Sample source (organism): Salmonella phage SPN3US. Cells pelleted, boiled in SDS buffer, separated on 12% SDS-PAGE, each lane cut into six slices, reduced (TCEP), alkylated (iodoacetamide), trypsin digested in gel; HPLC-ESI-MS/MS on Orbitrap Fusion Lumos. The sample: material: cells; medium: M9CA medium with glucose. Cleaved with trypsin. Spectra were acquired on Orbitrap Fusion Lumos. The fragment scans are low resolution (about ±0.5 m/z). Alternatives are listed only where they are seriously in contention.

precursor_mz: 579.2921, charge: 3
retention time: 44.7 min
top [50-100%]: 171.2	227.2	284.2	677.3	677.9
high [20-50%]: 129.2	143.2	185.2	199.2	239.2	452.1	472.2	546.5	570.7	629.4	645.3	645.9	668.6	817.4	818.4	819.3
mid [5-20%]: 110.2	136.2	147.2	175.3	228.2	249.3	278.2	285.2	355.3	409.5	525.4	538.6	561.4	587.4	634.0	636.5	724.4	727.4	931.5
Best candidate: VALVPTM(+15.99)GNLHDGHMK
Posterior probability: 99%
PTMs: oxidation on M7
Formula: C74H122N22O22S2
Mass error: -0.0 ppm
Share of listed intensity explained: 38%
Neutral mass: 1734.854 Da
Residues the ladder does not order: P5-L10, G13-H14
Peak annotations: [(171.2, "b2"), (284.2, "b3"), (677.3, "y12 2+"), (143.2, "a2"), (129.2, "y1-H2O"), (452.1, "y12 3+"), (472.2, "y4"), (546.5, "y15 3+"), (110.2, "Imm-H"), (278.2, "y2"), (147.2, "y1"), (724.4, "y6"), (355.3, "a4"), (587.4, "y5")]